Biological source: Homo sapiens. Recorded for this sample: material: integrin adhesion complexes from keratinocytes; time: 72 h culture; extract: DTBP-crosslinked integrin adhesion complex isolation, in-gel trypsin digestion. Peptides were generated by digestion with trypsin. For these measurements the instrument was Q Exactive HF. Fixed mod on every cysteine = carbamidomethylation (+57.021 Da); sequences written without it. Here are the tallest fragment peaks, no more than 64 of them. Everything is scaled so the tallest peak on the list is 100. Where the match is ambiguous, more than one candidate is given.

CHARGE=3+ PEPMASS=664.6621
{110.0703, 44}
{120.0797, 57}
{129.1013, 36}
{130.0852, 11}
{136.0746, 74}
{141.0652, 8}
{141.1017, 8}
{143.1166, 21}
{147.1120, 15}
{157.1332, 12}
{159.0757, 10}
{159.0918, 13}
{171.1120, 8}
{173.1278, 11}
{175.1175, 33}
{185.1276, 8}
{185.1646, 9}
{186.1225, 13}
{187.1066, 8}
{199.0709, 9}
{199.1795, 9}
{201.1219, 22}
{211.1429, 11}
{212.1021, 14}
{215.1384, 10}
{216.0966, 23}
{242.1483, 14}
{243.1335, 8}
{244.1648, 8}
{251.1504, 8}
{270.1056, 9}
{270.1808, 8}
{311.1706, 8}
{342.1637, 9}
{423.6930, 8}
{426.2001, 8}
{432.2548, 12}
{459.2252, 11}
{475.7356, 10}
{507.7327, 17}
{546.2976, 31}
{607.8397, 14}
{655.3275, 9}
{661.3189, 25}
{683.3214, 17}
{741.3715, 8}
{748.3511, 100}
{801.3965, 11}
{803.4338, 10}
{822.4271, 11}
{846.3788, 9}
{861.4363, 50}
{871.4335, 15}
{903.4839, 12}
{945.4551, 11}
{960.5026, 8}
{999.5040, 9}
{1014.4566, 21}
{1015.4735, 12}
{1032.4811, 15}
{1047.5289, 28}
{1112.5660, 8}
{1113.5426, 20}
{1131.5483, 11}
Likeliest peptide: M(ox)DGLLHYVSVISDNSGLR (prob. 0.75) or MDGLLH(ox)YVSVISDNSGLR (prob. 0.10)
Source protein: Laminin subunit alpha-3 (LAMA3, Q16787)
Position in protein: 2844-2861
Organism: Homo sapiens
Measured neutral mass: 1990.964 Da
Interpreted peaks (best match): 110.0703 [immonium H], 136.0746 [immonium Y], 143.1166 [GL-CO internal], 171.1120 [GL internal], 173.1278 [IS-CO internal], 175.1175 [y1], 187.1066 [VS internal], 199.0709 [b2-CH4SO], 201.1219 [IS internal], 251.1504 [LH internal], 342.1637 [b6++], 423.6930 [b7++], 432.2548 [y4], 507.7327 [b9-H2O++], 546.2976 [y5], 661.3189 [y6], 683.3214 [b6], 748.3511 [y7], 846.3788 [b7], 861.4363 [y8], 945.4551 [b8], 960.5026 [y9], 1014.4566 [b9-H2O], 1032.4811 [b9], 1047.5289 [y10], 1113.5426 [b10-H2O], 1131.5483 [b10]